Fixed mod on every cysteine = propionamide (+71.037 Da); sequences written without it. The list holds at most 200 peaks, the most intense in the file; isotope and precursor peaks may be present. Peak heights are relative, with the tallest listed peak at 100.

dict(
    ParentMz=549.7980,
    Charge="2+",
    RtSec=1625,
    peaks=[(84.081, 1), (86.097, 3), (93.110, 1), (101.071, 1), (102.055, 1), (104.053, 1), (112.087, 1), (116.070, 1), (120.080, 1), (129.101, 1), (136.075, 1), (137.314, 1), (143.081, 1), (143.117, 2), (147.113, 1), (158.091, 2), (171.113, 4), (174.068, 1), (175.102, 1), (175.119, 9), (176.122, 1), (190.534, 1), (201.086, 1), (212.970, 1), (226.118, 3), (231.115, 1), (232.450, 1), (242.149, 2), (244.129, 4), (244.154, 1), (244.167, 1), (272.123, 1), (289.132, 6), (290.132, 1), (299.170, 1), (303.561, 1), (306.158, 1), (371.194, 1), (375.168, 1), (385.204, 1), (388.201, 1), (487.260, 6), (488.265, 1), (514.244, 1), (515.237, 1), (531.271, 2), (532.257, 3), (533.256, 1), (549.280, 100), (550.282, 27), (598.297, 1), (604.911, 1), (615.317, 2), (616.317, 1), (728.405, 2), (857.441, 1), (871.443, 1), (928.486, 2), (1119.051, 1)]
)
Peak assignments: 175.119 = y1, 487.260 = y4, 615.317 = y5, 728.405 = y6, 857.441 = y7, 928.486 = y8, 171.113 = b2, 242.149 = b3, 371.194 = b4, 158.091 = y1-NH3, 598.297 = y5-NH3, 143.117 = a2, 143.081 = internal AA, 201.086 = internal AE, 226.118 = internal QP, 272.123 = internal AAE, 86.097 = Imm-L/I, 101.071 = Imm-Q, 102.055 = Imm-E, 112.087 = Imm-R-NH3, 176.122 = y1 isotope, 488.265 = y4 isotope, 616.317 = y5 isotope
Best match: VAAELQPSQR (0.99)
PTMs: none
Theoretical neutral mass: 1097.5829 Da
Precursor mass error: -1.3 ppm
Intensity explained: 22%
Protein match: Tensin 2 (TNS2, A0AAA9RZF9)
Protein positions: 355-364
Taxon: Bos taurus
Observed mass: 1097.581 Da
Order not shown by the fragments: V1-A2, P7-Q9

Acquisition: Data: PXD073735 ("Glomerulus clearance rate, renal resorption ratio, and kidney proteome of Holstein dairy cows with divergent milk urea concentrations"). The material is from Bos taurus. Conditions of this sample: strain: German Holstein; material: kidney cortex and medulla; medium: total mixed ration, 15% crude protein. Digestion protease: trypsin. Spectra were acquired on Q Exactive HF.